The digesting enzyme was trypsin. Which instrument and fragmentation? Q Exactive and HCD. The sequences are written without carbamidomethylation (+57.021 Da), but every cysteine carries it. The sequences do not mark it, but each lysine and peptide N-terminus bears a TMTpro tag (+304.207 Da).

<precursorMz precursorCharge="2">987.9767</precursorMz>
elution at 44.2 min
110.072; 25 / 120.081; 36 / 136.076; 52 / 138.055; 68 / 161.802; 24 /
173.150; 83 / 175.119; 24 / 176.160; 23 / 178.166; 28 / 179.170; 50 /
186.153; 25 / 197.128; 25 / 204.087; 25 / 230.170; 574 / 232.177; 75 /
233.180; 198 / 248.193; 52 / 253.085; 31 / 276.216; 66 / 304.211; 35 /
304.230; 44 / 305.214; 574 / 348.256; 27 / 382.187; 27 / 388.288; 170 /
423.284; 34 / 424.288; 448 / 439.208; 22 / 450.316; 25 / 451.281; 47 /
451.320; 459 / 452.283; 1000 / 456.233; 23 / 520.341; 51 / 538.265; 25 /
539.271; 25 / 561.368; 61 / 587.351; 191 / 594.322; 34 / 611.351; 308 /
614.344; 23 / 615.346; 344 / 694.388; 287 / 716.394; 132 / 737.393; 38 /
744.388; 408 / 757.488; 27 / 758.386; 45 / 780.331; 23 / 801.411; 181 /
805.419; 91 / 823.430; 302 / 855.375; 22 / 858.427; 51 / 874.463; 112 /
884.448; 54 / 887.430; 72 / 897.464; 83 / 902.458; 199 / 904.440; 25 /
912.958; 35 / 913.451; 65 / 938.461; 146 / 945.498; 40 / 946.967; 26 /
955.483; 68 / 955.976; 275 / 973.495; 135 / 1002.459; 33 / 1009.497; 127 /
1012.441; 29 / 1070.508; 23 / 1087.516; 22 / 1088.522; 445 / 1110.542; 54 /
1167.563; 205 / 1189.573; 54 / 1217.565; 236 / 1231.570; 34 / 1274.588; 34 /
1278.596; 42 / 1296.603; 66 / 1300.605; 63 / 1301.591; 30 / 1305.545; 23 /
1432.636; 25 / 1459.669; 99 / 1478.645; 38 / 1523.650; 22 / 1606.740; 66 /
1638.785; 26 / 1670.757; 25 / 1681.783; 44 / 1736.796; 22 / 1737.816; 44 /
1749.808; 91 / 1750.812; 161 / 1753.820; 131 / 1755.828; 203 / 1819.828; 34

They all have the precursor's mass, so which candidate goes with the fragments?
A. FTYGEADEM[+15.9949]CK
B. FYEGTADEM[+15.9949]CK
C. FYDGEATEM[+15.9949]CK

Option B. Matched fragment ions of the b and y series: 12 for A, 14 for B and 9 for C.

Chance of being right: 99%
Annotated peaks: y1+ (451.320), y2+ (611.351), y3+ (758.386), y4+ (887.430), y5+ (1002.459), y8+ (1231.570), b1+ (452.283), b2+ (615.346), b3+ (744.388), b4+ (801.411), b5+ (902.458), b6+ (973.495), b7+ (1088.522), b8+ (1217.565), y2-NH3+ (594.322), y3-CH4SO+ (694.388), y4-CH4SO+ (823.430), y5-CH4SO+ (938.461), y6-CH4SO+ (1009.497), y7-CH4SO+ (1110.542), y8-CH4SO+ (1167.563), y9-CH4SO+ (1296.603), y10-CH4SO+ (1459.669), b5-H2O+ (884.448), b6-H2O+ (955.483), b7-H2O+ (1070.508), b9-CH4SO+ (1300.605), a1+ (424.288), a2+ (587.351), a3+ (716.394), a5+ (874.463), a6+ (945.498), a8+ (1189.573), prec-CH4SO++ (955.976), imm F (120.081), imm Y (136.076), tag ion (305.214)